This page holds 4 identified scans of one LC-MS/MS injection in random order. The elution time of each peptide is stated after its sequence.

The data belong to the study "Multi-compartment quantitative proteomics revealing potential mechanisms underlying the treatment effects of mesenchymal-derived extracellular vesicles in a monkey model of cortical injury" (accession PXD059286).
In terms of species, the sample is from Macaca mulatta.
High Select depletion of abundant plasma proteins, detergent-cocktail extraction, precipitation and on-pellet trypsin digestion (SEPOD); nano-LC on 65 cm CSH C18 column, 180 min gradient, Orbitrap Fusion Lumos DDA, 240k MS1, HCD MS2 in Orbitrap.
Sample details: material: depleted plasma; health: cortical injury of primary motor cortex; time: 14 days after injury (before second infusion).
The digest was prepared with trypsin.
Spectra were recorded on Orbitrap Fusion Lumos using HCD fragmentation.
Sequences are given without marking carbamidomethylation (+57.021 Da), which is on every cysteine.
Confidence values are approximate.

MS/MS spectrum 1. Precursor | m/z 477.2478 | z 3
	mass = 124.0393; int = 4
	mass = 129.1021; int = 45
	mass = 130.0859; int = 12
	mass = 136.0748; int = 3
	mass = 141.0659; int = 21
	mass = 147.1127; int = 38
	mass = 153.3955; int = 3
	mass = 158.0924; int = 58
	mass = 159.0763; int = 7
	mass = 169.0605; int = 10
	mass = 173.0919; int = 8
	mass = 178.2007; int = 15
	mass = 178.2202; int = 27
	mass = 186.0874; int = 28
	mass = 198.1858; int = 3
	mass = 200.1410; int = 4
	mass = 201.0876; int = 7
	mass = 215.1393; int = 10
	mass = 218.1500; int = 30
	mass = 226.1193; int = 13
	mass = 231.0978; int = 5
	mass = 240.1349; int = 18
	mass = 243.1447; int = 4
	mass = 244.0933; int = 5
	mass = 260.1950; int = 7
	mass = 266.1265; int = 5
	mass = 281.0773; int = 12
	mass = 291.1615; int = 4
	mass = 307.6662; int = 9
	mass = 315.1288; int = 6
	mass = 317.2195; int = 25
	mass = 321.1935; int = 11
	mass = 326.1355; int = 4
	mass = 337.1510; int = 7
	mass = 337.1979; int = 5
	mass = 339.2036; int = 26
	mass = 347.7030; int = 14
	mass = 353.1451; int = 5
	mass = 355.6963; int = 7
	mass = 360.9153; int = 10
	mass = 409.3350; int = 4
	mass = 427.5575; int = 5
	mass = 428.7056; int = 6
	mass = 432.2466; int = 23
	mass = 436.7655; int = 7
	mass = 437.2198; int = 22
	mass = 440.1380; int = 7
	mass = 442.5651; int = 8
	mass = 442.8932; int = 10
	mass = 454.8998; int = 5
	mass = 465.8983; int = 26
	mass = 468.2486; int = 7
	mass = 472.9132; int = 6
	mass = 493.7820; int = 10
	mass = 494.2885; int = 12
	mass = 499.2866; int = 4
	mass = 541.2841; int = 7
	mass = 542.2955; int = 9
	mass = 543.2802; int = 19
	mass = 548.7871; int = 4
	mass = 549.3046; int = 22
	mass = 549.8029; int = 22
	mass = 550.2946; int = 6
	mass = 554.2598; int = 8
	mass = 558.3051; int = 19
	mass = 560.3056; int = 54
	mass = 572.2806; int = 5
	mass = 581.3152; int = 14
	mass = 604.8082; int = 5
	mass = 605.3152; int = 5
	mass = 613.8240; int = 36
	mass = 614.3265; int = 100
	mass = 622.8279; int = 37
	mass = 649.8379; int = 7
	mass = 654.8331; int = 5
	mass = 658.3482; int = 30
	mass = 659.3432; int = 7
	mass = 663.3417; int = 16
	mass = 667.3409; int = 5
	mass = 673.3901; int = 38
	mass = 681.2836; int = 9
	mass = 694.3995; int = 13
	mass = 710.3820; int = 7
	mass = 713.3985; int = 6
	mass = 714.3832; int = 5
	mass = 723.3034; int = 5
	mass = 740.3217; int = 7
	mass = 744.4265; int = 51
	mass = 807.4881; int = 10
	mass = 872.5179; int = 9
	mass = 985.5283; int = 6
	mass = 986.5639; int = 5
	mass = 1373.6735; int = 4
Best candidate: NAEENKAIQDVAK
Confidence in the match: 99%
Marked peaks: 147.1127 -> y1, 218.1500 -> y2, 317.2195 -> y3, 432.2466 -> y4, 560.3056 -> y5, 673.3901 -> y6, 337.1979 -> y6^2, 744.4265 -> y7, 872.5179 -> y8, 436.7655 -> y8^2, 986.5639 -> y9, 493.7820 -> y9^2, 558.3051 -> y10^2, 622.8279 -> y11^2, 658.3482 -> y12^2, 186.0874 -> b2, 315.1288 -> b3, 129.1021 -> y1-H2O, 130.0859 -> y1-NH3, 200.1410 -> y2-H2O, 542.2955 -> y5-H2O, 543.2802 -> y5-NH3, 549.3046 -> y10-H2O^2, 613.8240 -> y11-H2O^2, 649.8379 -> y12-NH3^2, 169.0605 -> b2-NH3, 740.3217 -> b7-NH3, 158.0924 -> a2, 173.0919 -> internal-AE-CO, 201.0876 -> internal-AE, 243.1447 -> internal-NK, 244.0933 -> internal-EN, 494.2885 -> y9^2 M+1, 549.8029 -> y10-H2O^2 M+1
RT (min): 27.9

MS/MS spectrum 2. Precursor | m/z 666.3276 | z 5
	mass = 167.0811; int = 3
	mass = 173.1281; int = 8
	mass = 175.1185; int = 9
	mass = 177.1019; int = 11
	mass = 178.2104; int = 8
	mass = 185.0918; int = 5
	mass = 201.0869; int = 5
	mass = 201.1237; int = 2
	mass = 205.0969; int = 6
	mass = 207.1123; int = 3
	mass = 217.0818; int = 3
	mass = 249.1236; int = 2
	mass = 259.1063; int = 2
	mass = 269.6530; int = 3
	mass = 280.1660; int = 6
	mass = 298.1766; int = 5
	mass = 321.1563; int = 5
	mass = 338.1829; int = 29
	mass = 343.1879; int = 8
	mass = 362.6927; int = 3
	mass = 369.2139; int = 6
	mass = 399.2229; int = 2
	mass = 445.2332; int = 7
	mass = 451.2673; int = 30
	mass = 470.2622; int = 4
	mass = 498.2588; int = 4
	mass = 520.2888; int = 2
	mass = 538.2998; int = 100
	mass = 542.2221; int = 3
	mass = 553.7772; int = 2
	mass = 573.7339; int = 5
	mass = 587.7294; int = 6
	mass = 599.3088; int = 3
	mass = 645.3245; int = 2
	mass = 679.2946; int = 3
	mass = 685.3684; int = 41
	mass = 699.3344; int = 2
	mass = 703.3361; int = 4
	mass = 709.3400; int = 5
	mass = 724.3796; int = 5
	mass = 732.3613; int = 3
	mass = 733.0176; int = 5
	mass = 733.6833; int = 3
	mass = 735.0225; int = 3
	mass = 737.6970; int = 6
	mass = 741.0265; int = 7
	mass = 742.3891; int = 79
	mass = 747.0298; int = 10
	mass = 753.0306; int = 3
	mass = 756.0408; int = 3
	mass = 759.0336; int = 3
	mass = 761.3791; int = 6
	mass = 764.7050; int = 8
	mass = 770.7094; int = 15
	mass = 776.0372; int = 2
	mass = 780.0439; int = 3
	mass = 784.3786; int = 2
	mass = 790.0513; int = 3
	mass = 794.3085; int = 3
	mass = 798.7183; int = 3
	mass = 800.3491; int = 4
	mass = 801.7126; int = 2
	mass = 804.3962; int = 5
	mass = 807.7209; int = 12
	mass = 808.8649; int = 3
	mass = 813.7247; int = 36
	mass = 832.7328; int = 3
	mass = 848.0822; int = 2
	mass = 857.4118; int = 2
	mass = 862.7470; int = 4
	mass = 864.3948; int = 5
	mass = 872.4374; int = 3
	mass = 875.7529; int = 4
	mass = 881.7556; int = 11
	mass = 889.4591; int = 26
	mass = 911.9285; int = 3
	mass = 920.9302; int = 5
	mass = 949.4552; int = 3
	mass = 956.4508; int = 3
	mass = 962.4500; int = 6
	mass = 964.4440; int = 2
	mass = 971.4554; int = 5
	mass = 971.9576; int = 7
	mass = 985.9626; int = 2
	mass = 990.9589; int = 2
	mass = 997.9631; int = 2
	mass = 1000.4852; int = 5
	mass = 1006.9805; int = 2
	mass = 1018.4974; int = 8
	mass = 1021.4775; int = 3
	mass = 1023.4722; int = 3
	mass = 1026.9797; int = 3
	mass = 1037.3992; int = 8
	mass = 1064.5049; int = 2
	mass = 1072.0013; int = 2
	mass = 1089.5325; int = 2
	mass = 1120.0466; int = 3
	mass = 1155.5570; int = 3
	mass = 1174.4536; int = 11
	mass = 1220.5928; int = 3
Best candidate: TDTSHHDQDHPTLNKITPSLAEFGFSLYR
Confidence in the match: 99%
Marked peaks: 175.1185 -> y1, 338.1829 -> y2, 451.2673 -> y3, 538.2998 -> y4, 269.6530 -> y4^2, 685.3684 -> y5, 343.1879 -> y5^2, 742.3891 -> y6, 889.4591 -> y7, 445.2332 -> y7^2, 1018.4974 -> y8, 1089.5325 -> y9, 645.3245 -> y11^2, 217.0818 -> b2, 542.2221 -> b5, 794.3085 -> b7, 1037.3992 -> b9, 1174.4536 -> b10, 587.7294 -> b10^2, 800.3491 -> b14^2, 864.3948 -> b15^2, 920.9302 -> b16^2, 971.4554 -> b17^2, 709.3400 -> b19^3, 1120.0466 -> b20^2, 747.0298 -> b20^3, 1155.5570 -> b21^2, 770.7094 -> b21^3, 813.7247 -> b22^3, 862.7470 -> b23^3, 881.7556 -> b24^3, 321.1563 -> y2-NH3, 520.2888 -> y4-H2O, 724.3796 -> y6-H2O, 362.6927 -> y6-H2O^2, 872.4374 -> y7-NH3, 1000.4852 -> y8-H2O, 911.9285 -> b16-H2O^2, 962.4500 -> b17-H2O^2, 167.0811 -> internal-PS-H2O, 173.1281 -> internal-SL-CO, 177.1019 -> internal-FG-CO, 185.0918 -> internal-PS, 201.0869 -> internal-AE, 201.1237 -> internal-SL, 205.0969 -> internal-FG, 280.1660 -> internal-PSL-H2O, 298.1766 -> internal-PSL, 369.2139 -> internal-PSLA, 399.2229 -> internal-ITPS, 498.2588 -> internal-PSLAE, 971.9576 -> b17^2 M+1
RT (min): 110.3

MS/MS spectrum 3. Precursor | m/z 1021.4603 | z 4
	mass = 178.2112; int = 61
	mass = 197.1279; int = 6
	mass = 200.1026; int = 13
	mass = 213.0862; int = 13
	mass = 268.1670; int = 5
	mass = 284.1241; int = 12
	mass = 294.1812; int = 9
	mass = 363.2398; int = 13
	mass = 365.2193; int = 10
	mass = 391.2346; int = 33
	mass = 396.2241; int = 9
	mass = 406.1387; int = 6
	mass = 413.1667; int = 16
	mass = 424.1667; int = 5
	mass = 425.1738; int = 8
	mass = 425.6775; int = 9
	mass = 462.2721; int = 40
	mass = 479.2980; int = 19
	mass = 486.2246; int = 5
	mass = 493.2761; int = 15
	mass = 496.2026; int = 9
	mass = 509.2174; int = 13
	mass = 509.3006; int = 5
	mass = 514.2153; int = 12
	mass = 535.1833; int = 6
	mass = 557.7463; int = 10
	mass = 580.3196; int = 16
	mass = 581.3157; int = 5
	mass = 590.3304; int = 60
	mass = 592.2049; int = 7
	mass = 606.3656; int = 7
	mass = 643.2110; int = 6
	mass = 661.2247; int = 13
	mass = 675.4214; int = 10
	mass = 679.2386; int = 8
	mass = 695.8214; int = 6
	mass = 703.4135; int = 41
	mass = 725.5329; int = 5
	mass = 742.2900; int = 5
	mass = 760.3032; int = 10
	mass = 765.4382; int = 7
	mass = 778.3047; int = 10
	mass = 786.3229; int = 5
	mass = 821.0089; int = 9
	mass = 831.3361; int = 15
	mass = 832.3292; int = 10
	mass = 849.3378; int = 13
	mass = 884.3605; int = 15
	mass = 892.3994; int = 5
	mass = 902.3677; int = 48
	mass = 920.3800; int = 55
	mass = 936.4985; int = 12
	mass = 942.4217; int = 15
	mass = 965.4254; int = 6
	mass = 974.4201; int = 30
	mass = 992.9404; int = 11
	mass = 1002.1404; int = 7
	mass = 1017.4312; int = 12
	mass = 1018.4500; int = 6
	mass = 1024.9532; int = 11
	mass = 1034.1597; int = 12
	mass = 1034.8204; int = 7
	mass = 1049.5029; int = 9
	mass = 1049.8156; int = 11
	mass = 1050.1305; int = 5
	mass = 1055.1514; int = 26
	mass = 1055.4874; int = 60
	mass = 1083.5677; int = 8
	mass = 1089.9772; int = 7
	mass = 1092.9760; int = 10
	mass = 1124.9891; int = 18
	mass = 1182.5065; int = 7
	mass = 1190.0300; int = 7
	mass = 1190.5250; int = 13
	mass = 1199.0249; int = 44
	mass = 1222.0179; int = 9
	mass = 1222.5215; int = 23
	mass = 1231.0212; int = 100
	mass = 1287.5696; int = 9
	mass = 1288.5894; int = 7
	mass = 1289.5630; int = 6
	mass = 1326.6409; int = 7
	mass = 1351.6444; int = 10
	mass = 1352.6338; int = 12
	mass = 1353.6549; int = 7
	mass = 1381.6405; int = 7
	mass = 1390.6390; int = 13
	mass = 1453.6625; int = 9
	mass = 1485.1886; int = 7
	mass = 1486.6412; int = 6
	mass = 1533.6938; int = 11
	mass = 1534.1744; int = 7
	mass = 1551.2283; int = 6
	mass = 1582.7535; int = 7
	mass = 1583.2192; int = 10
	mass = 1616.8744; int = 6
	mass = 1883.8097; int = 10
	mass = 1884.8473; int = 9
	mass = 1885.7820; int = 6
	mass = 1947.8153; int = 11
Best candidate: CSGTEGSVAAPPPVAQLPDAETPSEEDCM[+15.9949]FGNGKGYRGK
Confidence in the match: 99%
Marked peaks: 580.3196 -> y5, 765.4382 -> y7, 936.4985 -> y9, 1083.5677 -> y10, 1390.6390 -> y12, 695.8214 -> y12^2, 1947.8153 -> y17, 974.4201 -> y17^2, 1024.9532 -> y18^2, 1124.9891 -> y20^2, 1182.5065 -> y21^2, 1231.0212 -> y22^2, 821.0089 -> y22^3, 1287.5696 -> y23^2, 1485.1886 -> y27^2, 1533.6938 -> y28^2, 1055.1514 -> y29^3, 406.1387 -> b4, 535.1833 -> b5, 592.2049 -> b6, 679.2386 -> b7, 778.3047 -> b8, 849.3378 -> b9, 920.3800 -> b10, 1017.4312 -> b11, 1381.6405 -> b15, 1326.6409 -> y12-CH4SO, 942.4217 -> y17-CH4SO^2, 965.4254 -> y17-H2O^2, 992.9404 -> y18-CH4SO^2, 1199.0249 -> y22-CH4SO^2, 1222.0179 -> y22-H2O^2, 1222.5215 -> y22-NH3^2, 661.2247 -> b7-H2O, 760.3032 -> b8-H2O, 831.3361 -> b9-H2O, 902.3677 -> b10-H2O, 1353.6549 -> a15, 268.1670 -> internal-PVA, 284.1241 -> internal-PDA, 294.1812 -> internal-PPV, 365.2193 -> internal-PPVA, 391.2346 -> internal-PPPV, 396.2241 -> internal-PVAQ, 413.1667 -> internal-PDAE, 462.2721 -> internal-PPPVA, 493.2761 -> internal-PPVAQ, 514.2153 -> internal-PDAET, 590.3304 -> internal-PPPVAQ, 606.3656 -> internal-PPVAQL, 1055.4874 -> y29^3 M+1
RT (min): 73.5

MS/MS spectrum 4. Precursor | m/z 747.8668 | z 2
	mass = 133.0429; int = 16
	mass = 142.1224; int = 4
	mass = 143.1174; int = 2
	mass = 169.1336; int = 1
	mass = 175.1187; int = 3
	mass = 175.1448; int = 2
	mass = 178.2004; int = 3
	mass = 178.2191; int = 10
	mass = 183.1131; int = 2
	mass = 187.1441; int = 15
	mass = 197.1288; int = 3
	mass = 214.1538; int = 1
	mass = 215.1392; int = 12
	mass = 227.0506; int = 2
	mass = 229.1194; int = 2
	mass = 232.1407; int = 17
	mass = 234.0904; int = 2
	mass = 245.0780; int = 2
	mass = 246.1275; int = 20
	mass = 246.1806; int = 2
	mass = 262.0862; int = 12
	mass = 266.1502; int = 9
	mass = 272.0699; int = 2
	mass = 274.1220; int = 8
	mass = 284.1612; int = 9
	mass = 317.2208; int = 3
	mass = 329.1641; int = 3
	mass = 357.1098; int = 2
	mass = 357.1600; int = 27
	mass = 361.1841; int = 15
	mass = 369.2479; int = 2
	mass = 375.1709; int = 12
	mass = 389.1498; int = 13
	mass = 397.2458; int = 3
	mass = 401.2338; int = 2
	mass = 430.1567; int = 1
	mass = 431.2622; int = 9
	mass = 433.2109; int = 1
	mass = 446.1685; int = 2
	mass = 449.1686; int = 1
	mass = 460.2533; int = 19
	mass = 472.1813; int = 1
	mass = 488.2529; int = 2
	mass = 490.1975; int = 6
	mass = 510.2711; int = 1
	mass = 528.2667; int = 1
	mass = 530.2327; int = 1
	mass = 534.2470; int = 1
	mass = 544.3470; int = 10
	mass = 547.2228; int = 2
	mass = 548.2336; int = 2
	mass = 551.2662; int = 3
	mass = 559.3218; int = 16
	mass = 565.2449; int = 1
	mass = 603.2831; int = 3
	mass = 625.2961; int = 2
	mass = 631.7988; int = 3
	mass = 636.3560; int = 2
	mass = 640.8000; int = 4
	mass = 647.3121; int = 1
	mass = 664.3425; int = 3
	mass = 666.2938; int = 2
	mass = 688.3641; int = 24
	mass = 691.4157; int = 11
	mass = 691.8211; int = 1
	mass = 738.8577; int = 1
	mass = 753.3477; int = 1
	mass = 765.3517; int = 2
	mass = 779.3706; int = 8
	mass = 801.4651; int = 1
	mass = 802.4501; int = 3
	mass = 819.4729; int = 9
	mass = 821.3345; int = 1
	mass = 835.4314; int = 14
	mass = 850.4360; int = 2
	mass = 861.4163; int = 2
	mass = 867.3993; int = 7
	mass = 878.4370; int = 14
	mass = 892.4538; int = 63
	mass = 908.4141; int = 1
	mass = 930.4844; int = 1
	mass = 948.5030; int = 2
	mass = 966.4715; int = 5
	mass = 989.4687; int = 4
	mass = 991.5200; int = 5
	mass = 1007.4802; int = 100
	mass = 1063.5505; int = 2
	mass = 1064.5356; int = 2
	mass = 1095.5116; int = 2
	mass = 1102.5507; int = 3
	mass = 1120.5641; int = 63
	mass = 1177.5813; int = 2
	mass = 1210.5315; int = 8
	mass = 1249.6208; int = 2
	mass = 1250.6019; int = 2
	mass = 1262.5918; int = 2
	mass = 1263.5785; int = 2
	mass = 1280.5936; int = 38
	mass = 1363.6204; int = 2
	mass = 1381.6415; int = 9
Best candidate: ITCLDGFEVVEGR
Confidence in the match: 99%
Marked peaks: 175.1187 -> y1, 232.1407 -> y2, 361.1841 -> y3, 460.2533 -> y4, 559.3218 -> y5, 688.3641 -> y6, 835.4314 -> y7, 892.4538 -> y8, 1007.4802 -> y9, 1120.5641 -> y10, 1280.5936 -> y11, 640.8000 -> y11^2, 1381.6415 -> y12, 215.1392 -> b2, 375.1709 -> b3, 488.2529 -> b4, 603.2831 -> b5, 989.4687 -> y9-H2O, 1102.5507 -> y10-H2O, 1262.5918 -> y11-H2O, 631.7988 -> y11-H2O^2, 1363.6204 -> y12-H2O, 197.1288 -> b2-H2O, 357.1600 -> b3-H2O, 187.1441 -> a2, 738.8577 -> precursor-H2O^2, 229.1194 -> internal-LD, 234.0904 -> internal-TC-CO, 246.1275 -> internal-CL-CO, 262.0862 -> internal-TC, 274.1220 -> internal-CL, 389.1498 -> internal-CLD, 433.2109 -> internal-LDGF, 446.1685 -> internal-CLDG, 449.1686 -> internal-DGFE, 490.1975 -> internal-TCLD, 133.0429 -> imm C(cam)
Further peaks fit a co-eluting peptide: GLIDEVNQDFTSR/2 at m/z 747.37, with 510.2711 -> y4, 528.2667 -> b5, 625.2961 -> y5, 867.3993 -> y7, 966.4715 -> y8, 1095.5116 -> y9, 1210.5315 -> y10
RT (min): 92.8